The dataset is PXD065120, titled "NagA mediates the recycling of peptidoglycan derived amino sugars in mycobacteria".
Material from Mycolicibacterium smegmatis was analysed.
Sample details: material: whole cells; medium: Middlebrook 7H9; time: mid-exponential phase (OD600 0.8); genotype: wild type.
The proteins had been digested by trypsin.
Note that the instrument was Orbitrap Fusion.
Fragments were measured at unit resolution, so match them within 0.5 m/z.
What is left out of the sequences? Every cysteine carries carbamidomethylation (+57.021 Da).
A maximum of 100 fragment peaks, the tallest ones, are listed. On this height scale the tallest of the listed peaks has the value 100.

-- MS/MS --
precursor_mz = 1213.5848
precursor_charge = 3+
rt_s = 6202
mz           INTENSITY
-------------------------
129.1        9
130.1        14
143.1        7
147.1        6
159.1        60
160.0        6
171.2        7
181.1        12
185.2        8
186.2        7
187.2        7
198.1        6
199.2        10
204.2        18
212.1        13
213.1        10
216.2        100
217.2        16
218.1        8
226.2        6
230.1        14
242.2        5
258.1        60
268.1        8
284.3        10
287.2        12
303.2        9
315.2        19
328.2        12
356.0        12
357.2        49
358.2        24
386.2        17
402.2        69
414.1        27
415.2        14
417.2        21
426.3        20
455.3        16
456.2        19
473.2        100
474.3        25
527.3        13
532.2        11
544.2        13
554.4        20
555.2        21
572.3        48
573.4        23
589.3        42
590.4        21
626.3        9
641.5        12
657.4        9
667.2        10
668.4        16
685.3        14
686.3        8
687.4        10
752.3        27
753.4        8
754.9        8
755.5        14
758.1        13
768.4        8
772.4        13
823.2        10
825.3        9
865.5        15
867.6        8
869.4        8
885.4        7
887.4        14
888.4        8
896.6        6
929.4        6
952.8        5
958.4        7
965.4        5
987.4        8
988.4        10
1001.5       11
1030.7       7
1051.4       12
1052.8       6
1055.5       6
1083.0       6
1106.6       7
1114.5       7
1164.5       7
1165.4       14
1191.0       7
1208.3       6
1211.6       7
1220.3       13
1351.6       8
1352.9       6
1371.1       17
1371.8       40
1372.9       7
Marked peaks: {"147.1": "y1 +K", "204.2": "y2 +G", "303.2": "y3 +V", "417.2": "y4 +N", "532.2": "y5 +D", "589.3": "y6 +G", "752.3": "y7 +Y", "865.5": "y8 +L", "1051.4": "y9 +W", "216.2": "b2 +SQ", "402.2": "b3 +W", "473.2": "b4 +A", "572.3": "b5 +V", "129.1": "y1-H2O", "130.1": "y1-NH3", "198.1": "b2-H2O", "455.3": "b4-H2O", "456.2": "b4-NH3", "554.4": "b5-H2O", "668.4": "b6-NH3", "657.4": "a6 or y18+++", "159.1": "Imm-W", "474.3": "b4 isotope", "573.4": "b5 isotope", "590.4": "y6 isotope", "753.4": "y7 isotope"}
Possible sequences:
1) SQWAVIVDPNSDTGAELPDGHVGEIWLYGDNVGK: highly likely
Mods: none
Molecular formula: C162H240N42O54
Observed mass: 3637.733 Da
Residues the ladder does not order: S1-Q2, I6-I25